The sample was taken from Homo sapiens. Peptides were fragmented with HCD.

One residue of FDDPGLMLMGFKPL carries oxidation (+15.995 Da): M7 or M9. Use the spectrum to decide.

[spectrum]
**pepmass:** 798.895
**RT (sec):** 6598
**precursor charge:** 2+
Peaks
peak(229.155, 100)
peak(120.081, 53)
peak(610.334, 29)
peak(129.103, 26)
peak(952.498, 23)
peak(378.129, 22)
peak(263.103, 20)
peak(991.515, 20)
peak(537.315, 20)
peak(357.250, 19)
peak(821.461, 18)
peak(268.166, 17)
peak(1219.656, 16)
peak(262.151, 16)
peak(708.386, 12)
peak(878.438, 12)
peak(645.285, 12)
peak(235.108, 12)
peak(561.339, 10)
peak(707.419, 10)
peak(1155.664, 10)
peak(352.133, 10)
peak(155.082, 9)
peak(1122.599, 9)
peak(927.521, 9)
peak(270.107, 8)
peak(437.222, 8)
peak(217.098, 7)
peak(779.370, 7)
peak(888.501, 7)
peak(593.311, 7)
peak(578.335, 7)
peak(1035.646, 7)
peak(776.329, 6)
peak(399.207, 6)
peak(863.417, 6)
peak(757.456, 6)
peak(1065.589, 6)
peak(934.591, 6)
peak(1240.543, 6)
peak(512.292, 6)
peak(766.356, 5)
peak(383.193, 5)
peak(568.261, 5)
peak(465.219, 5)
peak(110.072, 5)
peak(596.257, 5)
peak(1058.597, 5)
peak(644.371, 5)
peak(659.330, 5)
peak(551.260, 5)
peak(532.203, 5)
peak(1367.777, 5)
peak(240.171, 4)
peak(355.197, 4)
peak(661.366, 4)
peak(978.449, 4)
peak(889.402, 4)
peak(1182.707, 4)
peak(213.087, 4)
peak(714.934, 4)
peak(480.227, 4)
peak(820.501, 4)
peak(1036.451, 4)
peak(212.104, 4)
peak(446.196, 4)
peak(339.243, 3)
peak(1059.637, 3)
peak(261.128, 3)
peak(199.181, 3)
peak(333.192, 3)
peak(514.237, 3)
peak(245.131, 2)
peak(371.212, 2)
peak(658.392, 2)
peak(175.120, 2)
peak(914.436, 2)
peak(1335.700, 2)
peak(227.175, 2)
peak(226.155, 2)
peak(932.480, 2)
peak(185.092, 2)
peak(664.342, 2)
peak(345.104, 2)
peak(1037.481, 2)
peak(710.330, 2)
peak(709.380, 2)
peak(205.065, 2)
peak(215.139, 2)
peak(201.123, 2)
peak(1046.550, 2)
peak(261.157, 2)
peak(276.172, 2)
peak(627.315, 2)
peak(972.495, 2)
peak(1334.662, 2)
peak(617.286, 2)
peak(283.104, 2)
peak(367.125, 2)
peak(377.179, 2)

Site assignment: M9 (FDDPGLMLM(+15.99)GFKPL). What is seen for y6 at 708.386, b7 at 776.329 and y7 at 821.461 fits M9 and does not fit M7.

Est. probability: 0.99
Annotated peaks:
y2	229.155
imm(F)	120.081
y11 2+	610.334
y8	952.498
b3	378.129
b2	263.103
y3	357.250
y7	821.461
int PGL	268.166
y11	1219.656
y6	708.386
b6	645.285
a2	235.108
y5	561.339
y11-CH4SO	1155.664
int M(+15.99)GF	352.133
int PG	155.082
y10	1122.599
int DPG	270.107
y8-CH4SO	888.501
y11-CH4SO 2+	578.335
b7	776.329
int PGLM	399.207
y7-CH4SO	757.456
y9	1065.589
b11	1240.543
int PGLML	512.292
int DPGL	383.193
int LM(+15.99)GF	465.219
y12-NH3 2+	659.330
b5	532.203
b8	889.402
int DP	213.087
int M(+15.99)GFK	480.227
b9	1036.451
int LM(+15.99)	261.128
int GFK	333.192
int LM	245.131
int KP	226.155
int DP-CO	185.092
int M(+15.99)G	205.065
int FK	276.172